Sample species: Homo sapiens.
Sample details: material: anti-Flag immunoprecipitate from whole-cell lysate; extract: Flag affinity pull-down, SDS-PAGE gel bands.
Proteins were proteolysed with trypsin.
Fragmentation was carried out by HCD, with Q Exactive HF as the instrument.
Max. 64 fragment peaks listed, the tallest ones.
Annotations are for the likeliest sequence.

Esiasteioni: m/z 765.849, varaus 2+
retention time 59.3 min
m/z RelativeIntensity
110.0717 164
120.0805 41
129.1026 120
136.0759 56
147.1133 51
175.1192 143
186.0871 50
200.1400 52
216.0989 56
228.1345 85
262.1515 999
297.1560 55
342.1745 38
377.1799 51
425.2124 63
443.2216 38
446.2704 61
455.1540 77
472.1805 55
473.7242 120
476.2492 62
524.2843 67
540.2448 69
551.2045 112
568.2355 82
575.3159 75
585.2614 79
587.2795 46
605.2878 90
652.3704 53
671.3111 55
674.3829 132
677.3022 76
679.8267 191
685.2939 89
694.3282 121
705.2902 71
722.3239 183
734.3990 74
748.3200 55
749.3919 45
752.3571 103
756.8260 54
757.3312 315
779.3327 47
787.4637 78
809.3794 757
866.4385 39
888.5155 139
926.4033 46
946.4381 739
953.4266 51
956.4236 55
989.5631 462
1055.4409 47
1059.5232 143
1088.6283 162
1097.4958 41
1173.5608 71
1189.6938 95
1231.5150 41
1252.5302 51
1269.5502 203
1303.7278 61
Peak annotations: 262.15 y2; 809.38 y7; 946.44 y8; 757.33 p-NH3²⁺; 1269.55 b12; 679.83 y12²⁺; 722.32 b7; 110.07 imm(H); 1059.52 y9; 175.12 y1; 694.33 a7; 473.72 y8²⁺; 752.36 y6; 605.29 y5; 228.13 internal-NL; 568.24 b6-NH3; 585.26 b6; 455.15 b5-NH3; 705.29 b7-NH3; 1173.56 y10; 476.25 y4; 216.10 a3; 671.31 y12-NH3²⁺; 472.18 b5; 200.14 internal-NL-CO; 377.18 y3; 1252.53 b12-NH3; 186.09 internal-AN; 779.33 b8; 1055.44 b10; 587.28 y10²⁺; 926.40 b9; 120.08 imm(F); 342.17 internal-NNL
ID: GDANNLHGFEVDSR (confidence 99%)
Mods: none; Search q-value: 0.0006; Protein: DNA-directed RNA polymerases I, II, and III subunit RPABC3 (POLR2H, P52434); Species: Homo sapiens; Precursor neutral mass: 1529.683 Da; Residues the ladder does not order: G1-D2, A3-N4